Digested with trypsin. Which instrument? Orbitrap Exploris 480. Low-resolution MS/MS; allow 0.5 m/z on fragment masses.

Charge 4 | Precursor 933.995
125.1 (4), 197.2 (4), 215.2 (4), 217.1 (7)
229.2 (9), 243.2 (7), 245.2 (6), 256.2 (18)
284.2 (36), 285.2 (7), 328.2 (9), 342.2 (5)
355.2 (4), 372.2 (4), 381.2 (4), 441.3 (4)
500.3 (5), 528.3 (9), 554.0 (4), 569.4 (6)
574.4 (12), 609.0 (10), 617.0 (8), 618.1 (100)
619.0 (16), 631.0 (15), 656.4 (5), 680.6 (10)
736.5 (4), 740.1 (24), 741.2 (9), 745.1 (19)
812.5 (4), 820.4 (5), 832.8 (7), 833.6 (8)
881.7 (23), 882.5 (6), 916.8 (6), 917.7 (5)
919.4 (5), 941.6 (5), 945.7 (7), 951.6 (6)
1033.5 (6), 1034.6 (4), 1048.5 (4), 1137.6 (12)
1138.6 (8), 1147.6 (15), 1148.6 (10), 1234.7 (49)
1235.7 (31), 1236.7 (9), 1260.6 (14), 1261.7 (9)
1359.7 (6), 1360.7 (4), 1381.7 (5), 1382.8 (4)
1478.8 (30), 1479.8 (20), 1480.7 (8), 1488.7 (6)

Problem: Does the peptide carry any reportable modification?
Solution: No, there is none to report.

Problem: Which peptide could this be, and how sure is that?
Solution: IDVLSKDFDNIVELELGAPWPFPPVEATATLAHK
Confidence: high
Could also be: none in contention

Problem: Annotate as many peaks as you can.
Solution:
229.2: b2+
284.2: y2+
328.2: b3+
355.2: y3+
441.3: b4+
500.3: a5+
528.3: b5+
574.4: b10++
618.1: y12++
631.0: b11++ or y18+++
656.4: b6+
680.6: b12++
740.1: y14++
745.1: b13++
812.5: y8+
881.7: y16++
941.6: y9+
945.7: y18++
1033.5: b9+
1034.6: b9+ 13C
1137.6: y11+
1138.6: y11+ 13C
1147.6: b10+
1148.6: b10+ 13C
1234.7: y12+
1235.7: y12+ 13C
1260.6: b11+
1261.7: b11+ 13C
1359.7: b12+
1360.7: b12+ 13C
1381.7: y13+
1382.8: y13+ 13C
1478.8: y14+
1479.8: y14+ 13C
1488.7: b13+